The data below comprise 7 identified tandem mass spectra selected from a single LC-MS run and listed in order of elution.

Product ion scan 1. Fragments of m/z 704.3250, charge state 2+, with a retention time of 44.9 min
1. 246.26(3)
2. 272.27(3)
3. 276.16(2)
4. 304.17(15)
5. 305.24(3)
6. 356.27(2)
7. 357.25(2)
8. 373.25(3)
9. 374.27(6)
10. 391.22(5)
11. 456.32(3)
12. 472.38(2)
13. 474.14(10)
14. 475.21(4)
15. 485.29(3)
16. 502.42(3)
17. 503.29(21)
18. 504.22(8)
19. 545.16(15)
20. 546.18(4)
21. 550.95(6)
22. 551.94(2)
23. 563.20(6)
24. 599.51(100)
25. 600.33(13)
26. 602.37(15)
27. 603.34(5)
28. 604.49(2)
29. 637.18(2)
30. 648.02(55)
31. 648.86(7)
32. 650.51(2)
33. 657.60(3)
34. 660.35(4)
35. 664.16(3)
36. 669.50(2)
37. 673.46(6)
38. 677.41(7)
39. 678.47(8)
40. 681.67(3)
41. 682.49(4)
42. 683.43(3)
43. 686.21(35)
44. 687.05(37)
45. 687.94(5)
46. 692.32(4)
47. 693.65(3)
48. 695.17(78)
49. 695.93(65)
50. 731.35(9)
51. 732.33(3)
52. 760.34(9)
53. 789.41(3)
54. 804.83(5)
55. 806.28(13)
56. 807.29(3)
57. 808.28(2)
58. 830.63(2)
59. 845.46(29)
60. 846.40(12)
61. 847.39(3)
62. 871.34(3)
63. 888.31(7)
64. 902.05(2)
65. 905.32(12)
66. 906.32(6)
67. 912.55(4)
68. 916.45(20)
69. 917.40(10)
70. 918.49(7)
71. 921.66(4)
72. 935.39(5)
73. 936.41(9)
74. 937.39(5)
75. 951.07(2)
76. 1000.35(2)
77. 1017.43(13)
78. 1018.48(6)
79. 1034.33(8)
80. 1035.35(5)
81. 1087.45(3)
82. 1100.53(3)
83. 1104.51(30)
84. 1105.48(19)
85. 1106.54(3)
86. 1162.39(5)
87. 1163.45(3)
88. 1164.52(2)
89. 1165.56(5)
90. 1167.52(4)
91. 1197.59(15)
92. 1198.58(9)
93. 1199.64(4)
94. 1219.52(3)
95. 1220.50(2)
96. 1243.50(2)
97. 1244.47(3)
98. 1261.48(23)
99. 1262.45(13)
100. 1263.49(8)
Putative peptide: (cam)-MDSTANEVEQVK
Assignment confidence: fairly confident
Could also be: nothing close
Mods: carbamidomethylation on the N-terminus
Cleavages seen: 11 of 11
Assigned peaks:
246.26 y2
276.16 a2
304.17 b2
356.27 y3-H2O
374.27 y3
391.22 b3
474.14 b4-H2O
475.21 b4-H2O iso1
485.29 y4-H2O
503.29 y4
504.22 y4 iso1
545.16 b5-H2O
563.20 b5
602.37 y5
603.34 y5 iso1
695.17 precursor-H2O++
731.35 y6
732.33 y6 iso1
806.28 b7
807.29 b7 iso1
845.46 y7
846.40 y7 iso1
888.31 b8-NH3
905.32 b8
906.32 b8 iso1
916.45 y8
917.40 y8 iso1
1017.43 y9
1018.48 y9 iso1
1034.33 b9
1035.35 b9 iso1
1104.51 y10
1105.48 y10 iso1
1162.39 b10
1163.45 b10 iso1
1219.52 y11
1220.50 y11 iso1
1243.50 b11-H2O
1244.47 b11-NH3
1261.48 b11
1262.45 b11 iso1

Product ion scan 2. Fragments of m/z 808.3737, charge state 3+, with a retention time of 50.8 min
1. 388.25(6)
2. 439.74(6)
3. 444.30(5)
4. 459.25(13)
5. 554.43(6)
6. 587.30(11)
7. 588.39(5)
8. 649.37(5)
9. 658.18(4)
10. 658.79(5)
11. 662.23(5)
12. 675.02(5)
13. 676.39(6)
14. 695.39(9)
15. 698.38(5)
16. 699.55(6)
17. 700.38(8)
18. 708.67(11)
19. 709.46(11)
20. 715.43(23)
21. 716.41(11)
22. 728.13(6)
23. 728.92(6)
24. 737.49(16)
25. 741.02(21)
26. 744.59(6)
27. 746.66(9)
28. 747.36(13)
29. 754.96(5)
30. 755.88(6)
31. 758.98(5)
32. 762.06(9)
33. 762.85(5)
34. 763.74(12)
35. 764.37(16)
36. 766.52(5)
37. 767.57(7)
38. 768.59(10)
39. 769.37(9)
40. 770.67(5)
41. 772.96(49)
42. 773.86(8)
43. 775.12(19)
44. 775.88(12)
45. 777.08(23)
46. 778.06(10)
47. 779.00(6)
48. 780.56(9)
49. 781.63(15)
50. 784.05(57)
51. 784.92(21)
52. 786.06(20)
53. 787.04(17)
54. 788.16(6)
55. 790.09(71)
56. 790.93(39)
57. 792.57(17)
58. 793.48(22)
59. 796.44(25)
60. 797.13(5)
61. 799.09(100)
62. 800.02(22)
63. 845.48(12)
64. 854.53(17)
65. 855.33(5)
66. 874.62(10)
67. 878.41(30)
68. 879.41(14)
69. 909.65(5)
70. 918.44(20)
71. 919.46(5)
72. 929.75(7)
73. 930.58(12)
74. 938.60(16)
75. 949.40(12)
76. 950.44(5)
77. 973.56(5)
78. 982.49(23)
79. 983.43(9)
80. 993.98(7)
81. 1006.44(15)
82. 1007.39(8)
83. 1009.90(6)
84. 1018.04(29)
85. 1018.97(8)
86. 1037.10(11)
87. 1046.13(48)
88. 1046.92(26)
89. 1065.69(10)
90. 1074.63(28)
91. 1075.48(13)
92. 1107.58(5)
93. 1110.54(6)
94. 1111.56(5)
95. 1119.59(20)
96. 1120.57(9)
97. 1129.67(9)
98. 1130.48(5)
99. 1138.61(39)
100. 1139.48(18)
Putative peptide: ALM(ox)SQQN(deam)GHSDETGAYQQALQK picked at isotope +1
Assignment confidence: fairly confident
Could also be: nothing close
Mods: oxidation on M3 and deamidation on N7
Cleavages seen: 16 of 21
Assigned peaks:
388.25 y3
459.25 y4
587.30 y5
588.39 y5 iso1
676.39 y12++
708.67 b13++
715.43 y6
716.41 y6 iso1
737.49 b14++
772.96 b15++
790.09 b7
790.93 b7 iso1
854.53 b16++
874.62 y16++
878.41 y7
879.41 y7 iso1
918.44 b17++
938.60 y17++
949.40 y8
950.44 y8 iso1
982.49 b18++
1006.44 y9
1007.39 y9 iso1
1018.04 b19++
1046.13 y19++
1074.63 b20++
1107.58 y10
1119.59 y20++
1138.61 b21++

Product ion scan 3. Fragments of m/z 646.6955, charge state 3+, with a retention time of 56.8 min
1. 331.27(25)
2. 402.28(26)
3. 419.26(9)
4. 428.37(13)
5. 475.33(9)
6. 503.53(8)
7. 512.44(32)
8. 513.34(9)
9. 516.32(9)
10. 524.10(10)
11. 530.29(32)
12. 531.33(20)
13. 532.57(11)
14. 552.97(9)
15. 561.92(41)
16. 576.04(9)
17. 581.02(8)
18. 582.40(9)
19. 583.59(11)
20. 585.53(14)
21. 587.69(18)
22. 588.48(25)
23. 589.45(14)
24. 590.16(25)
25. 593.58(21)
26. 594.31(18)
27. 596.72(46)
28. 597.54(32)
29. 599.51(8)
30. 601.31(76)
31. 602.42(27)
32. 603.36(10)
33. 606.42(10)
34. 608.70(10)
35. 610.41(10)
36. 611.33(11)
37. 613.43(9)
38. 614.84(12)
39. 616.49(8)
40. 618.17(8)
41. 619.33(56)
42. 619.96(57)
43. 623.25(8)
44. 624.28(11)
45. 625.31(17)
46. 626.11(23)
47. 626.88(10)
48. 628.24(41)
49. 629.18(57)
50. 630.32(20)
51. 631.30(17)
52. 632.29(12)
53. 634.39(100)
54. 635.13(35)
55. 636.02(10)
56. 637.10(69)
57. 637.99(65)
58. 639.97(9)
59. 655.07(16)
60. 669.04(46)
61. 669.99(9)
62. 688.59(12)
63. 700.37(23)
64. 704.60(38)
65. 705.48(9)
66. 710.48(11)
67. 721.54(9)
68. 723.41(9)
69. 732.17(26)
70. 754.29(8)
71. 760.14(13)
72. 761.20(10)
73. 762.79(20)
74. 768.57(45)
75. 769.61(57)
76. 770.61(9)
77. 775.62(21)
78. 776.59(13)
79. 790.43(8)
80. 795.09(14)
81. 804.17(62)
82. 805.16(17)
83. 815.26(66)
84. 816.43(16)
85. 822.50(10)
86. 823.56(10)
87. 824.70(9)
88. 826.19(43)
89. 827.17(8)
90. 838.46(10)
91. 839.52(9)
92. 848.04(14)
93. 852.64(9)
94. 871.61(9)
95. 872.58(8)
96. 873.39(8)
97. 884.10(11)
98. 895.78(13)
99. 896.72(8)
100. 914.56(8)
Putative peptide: AVTQPVKVEAVDVAQAPSK picked at isotope +1
Assignment confidence: confident
Could also be: nothing close
Mods: none
Cleavages seen: 10 of 18
Assigned peaks:
331.27 y3
402.28 y4
512.44 b10++
530.29 y5
561.92 b11++
601.31 y6
602.42 y6 iso1
619.33 b12++
669.04 b13++
700.37 y7
704.60 b14++
768.57 b15++
769.61 y15++
804.17 b16++
815.26 y8
816.43 y8 iso1
852.64 b17++
884.10 y17++
914.56 y9

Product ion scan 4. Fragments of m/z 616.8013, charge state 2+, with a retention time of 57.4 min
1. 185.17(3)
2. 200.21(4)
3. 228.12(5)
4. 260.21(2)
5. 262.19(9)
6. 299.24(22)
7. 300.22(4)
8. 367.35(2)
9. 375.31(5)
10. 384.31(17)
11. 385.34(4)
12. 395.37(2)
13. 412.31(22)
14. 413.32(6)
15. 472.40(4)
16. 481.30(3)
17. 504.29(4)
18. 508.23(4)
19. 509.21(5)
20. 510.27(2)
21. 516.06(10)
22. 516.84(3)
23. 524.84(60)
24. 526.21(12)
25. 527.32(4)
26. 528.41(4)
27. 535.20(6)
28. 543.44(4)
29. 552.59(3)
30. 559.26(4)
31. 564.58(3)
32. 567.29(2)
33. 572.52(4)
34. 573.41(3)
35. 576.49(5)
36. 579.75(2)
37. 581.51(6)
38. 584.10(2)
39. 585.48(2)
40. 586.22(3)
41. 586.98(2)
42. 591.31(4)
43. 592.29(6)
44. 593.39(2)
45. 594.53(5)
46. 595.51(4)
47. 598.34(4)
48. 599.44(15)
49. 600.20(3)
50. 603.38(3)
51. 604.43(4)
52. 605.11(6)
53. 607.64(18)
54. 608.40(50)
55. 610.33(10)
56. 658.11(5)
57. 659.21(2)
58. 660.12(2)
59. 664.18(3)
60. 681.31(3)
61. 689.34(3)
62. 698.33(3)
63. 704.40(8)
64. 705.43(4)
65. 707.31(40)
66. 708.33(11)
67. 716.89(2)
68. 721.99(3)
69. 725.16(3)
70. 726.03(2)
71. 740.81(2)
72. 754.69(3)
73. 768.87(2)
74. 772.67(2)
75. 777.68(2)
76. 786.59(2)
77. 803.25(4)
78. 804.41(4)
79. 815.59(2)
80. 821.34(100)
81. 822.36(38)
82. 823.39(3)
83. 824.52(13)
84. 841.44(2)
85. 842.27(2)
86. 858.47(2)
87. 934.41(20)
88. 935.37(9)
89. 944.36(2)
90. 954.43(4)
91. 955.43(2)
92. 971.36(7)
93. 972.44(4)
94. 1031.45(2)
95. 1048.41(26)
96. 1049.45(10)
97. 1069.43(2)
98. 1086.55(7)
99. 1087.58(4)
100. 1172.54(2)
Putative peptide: ALNINN(deam)GC(cam)LDK
Assignment confidence: fairly confident
Could also be: nothing close
Mods: deamidation on N6 and carbamidomethylation on C8
Cleavages seen: 9 of 10
Assigned peaks:
185.17 b2
262.19 y2
299.24 b3
375.31 y3
384.31 a4
412.31 b4
413.32 b4 iso1
508.23 b5-H2O
509.21 b5-NH3
524.84 y9++
526.21 b5
527.32 b5 iso1
535.20 y4
592.29 y5
593.39 y5 iso1
607.64 precursor-H2O++
681.31 b7-NH3
689.34 y6-H2O
698.33 b7
707.31 y6
708.33 y6 iso1
821.34 y7
822.36 y7 iso1
841.44 b8-NH3
858.47 b8
934.41 y8
935.37 y8 iso1
954.43 b9-NH3
955.43 b9-NH3 iso1
1031.45 y9-NH3
1048.41 y9
1049.45 y9 iso1
1069.43 b10-NH3
1086.55 b10
1087.58 b10 iso1

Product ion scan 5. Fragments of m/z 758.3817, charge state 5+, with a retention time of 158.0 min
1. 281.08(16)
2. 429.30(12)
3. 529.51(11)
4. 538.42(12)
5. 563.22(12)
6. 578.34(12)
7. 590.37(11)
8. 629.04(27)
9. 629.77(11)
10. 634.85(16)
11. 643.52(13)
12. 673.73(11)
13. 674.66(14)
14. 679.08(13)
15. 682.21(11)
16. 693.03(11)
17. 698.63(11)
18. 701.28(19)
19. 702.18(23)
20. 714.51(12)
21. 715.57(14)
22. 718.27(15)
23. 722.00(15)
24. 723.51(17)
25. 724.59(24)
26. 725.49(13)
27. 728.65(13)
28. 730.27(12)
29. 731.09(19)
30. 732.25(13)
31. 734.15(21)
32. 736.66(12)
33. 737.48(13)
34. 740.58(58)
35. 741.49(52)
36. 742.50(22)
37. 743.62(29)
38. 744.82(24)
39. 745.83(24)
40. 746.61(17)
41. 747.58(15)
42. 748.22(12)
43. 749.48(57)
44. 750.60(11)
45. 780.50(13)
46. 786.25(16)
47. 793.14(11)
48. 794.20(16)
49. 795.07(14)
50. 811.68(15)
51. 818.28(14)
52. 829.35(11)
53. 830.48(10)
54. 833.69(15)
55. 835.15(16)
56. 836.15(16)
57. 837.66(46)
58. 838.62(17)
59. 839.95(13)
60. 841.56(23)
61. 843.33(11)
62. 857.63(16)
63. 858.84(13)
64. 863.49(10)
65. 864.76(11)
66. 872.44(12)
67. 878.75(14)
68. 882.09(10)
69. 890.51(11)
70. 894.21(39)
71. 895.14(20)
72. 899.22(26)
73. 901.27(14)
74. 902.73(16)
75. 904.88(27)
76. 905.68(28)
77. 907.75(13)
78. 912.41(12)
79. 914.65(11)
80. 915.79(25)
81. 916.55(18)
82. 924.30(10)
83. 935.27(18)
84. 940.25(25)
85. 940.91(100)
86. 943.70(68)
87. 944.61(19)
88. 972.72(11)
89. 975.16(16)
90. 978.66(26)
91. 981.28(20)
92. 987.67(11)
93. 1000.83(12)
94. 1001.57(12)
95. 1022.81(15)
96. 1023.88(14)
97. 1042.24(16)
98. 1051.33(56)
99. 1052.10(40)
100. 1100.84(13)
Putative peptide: ALHFNTYGGNPLAC(cam)AVGSAVLDVIEEEKIQENAEK picked at isotope +1
Assignment confidence: fairly confident
Could also be: nothing close
Mods: carbamidomethylation on C14
Cleavages seen: 9 of 34
Assigned peaks:
538.42 b10++
590.37 y5
718.27 y6
837.66 y14++
894.21 y15++
943.70 y16++
1022.81 y18++
1051.33 y19++
1100.84 y20++

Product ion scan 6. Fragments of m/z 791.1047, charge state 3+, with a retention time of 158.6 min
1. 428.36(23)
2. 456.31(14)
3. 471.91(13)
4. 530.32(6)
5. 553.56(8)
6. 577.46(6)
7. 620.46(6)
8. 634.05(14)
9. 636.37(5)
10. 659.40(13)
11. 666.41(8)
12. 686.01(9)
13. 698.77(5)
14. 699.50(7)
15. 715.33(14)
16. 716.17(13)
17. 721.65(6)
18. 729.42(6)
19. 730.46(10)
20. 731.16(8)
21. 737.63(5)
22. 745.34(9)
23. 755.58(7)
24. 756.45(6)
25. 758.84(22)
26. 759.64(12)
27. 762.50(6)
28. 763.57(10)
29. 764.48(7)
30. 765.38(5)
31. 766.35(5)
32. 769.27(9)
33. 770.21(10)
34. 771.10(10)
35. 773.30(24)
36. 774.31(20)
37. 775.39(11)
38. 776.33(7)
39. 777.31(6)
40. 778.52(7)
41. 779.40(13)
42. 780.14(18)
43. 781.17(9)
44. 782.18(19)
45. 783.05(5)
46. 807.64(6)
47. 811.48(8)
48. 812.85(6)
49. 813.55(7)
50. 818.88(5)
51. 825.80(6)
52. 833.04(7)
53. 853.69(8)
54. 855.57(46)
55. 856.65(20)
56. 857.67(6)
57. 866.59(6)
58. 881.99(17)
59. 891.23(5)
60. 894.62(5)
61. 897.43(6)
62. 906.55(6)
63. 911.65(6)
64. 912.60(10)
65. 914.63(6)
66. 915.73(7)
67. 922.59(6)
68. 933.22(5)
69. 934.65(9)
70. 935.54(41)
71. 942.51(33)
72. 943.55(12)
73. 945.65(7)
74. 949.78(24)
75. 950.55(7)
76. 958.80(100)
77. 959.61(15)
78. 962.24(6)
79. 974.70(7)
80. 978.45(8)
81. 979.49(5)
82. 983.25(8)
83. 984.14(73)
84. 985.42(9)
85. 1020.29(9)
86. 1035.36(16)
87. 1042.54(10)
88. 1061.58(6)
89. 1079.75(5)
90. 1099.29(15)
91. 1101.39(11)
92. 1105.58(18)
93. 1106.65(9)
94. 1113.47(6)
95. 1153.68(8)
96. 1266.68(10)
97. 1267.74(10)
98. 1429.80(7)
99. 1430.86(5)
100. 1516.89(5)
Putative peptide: GLN(deam)GIPLFVQLLYSPVENIQR
Assignment confidence: fairly confident
Could also be: nothing close
Mods: deamidation on N3
Cleavages seen: 15 of 20
Assigned peaks:
428.36 y7++ or a5
456.31 b5
471.91 y8++
530.32 y4
553.56 y9++
577.46 b11++
634.05 b12++
659.40 y5
666.41 b7 or y11++
715.33 b13++
730.46 y12++
758.84 b14++
780.14 y13++
807.64 b15++
813.55 b8
853.69 y14++
855.57 y7
856.65 y7 iso1
894.62 b9-H2O
912.60 b9
942.51 y8
943.55 y8 iso1
958.80 y16++
978.45 b18++
1035.36 b19++
1099.29 b20++
1101.39 y19++
1105.58 y9
1106.65 y9 iso1
1153.68 b11
1266.68 b12
1429.80 b13
1430.86 b13 iso1
1516.89 b14

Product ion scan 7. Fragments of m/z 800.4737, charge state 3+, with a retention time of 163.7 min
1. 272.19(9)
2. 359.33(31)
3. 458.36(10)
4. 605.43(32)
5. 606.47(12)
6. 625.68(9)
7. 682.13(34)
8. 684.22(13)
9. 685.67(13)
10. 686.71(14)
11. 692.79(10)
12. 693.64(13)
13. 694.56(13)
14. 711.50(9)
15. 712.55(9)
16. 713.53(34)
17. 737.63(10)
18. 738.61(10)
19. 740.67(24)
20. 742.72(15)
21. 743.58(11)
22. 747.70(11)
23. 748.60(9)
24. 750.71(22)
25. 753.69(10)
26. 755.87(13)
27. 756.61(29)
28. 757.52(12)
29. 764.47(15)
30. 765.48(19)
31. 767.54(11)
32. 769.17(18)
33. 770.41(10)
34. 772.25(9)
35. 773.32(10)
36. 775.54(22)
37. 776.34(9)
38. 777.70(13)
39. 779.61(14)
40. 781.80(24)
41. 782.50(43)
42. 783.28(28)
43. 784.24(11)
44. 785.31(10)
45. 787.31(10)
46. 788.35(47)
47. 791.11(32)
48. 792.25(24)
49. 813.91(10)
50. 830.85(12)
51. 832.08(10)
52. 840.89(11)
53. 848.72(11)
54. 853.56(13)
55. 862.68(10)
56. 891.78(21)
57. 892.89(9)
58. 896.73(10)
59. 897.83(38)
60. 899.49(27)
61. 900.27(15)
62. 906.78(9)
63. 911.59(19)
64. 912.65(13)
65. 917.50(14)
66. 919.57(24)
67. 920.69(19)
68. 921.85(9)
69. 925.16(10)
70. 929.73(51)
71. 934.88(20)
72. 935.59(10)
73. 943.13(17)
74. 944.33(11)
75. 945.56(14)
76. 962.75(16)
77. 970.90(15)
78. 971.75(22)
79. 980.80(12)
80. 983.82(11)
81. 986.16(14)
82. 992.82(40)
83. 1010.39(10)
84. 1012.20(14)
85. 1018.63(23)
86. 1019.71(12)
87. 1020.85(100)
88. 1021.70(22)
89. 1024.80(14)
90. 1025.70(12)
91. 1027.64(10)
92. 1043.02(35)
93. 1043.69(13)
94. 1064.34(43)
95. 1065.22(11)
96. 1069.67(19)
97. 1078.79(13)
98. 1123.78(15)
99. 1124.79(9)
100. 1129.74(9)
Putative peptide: ISLLNGITVIVGSIVGSGIFVSPR picked at isotope +1
Assignment confidence: confident
Could also be: nothing close
Mods: none
Cleavages seen: 14 of 23
Assigned peaks:
272.19 y2
359.33 y3
458.36 y4
605.43 y5
606.47 y5 iso1
682.13 b14-H2O++
711.50 b7
740.67 b15++
769.17 b16++
775.54 y7
897.83 b19++
911.59 b9
912.65 b9 iso1
919.57 y9
929.73 y19++
1018.63 y10
1019.71 y10 iso1
1020.85 b21++
1024.80 b10
1043.02 y21++
1064.34 b22++
1123.78 b11
1124.79 b11 iso1

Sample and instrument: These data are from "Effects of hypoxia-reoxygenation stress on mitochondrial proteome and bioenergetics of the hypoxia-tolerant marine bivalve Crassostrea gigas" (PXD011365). organism=Magallana gigas. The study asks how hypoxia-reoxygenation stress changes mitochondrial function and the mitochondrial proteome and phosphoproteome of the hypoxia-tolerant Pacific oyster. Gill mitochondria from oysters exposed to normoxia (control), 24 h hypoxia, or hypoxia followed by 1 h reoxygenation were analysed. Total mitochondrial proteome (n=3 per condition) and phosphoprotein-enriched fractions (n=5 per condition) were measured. Sample details: material: gill mitochondria; extract: phosphoprotein-enriched mitochondrial proteins. Enzyme: trypsin. Fragmentation: CID. Fragment tolerance: 0.5 m/z.